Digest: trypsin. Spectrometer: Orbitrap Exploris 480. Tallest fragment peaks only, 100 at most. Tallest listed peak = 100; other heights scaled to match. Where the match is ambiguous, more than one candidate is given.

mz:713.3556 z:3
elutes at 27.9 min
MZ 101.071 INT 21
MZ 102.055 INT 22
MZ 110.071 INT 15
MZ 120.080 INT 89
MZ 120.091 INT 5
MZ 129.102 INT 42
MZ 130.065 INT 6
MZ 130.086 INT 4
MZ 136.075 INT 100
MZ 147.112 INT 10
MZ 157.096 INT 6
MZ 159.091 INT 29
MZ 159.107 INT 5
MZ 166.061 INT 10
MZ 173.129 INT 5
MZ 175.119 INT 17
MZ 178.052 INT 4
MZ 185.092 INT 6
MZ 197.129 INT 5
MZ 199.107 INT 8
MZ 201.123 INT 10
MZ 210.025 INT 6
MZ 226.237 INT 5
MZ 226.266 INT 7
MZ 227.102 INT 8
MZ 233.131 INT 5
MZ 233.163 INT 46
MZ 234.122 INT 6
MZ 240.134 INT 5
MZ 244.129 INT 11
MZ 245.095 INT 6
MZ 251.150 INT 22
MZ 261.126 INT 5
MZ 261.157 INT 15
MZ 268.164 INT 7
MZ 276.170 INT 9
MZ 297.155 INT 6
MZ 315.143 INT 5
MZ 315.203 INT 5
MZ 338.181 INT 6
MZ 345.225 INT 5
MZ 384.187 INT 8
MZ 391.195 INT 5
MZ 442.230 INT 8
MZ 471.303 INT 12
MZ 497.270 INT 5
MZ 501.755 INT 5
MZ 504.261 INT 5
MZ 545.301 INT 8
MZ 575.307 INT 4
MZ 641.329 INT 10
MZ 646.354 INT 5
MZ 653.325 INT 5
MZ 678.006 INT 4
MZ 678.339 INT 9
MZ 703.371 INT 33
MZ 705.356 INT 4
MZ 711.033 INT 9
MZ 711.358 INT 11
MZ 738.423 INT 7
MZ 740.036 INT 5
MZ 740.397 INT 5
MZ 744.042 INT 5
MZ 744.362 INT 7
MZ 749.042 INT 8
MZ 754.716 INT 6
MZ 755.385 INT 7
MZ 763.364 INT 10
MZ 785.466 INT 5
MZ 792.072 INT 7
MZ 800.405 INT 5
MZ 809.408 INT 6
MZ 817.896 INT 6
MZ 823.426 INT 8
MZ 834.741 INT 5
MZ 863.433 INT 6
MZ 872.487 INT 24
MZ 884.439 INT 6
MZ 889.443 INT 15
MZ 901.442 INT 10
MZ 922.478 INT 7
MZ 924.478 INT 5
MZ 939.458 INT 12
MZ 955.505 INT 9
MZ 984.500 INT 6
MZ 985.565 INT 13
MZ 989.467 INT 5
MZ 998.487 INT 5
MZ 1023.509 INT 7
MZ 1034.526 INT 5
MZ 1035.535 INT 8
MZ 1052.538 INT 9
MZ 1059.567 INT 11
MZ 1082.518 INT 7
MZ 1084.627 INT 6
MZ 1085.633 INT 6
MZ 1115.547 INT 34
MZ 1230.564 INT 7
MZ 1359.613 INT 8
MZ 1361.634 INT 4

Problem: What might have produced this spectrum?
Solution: FLSGVFKEDPEWGTLQER
Match confidence: confident, 99%

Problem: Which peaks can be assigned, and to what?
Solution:
101.071	immonium Q
102.055	immonium E
120.080	immonium F
159.091	immonium W
175.119	y1
233.163	a2
244.129	internal-SGV
261.157	b2
391.195	internal-SGVF
545.301	y4
646.354	y5
703.371	y6
744.362	y12²⁺
817.896	y13²⁺
889.443	y7
939.458	y16²⁺
1023.509	b9
1115.547	y9
1230.564	y10
1359.613	y11

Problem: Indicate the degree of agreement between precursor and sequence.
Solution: The calculated m/z comes out at 713.3566, for an error of -1.4 ppm.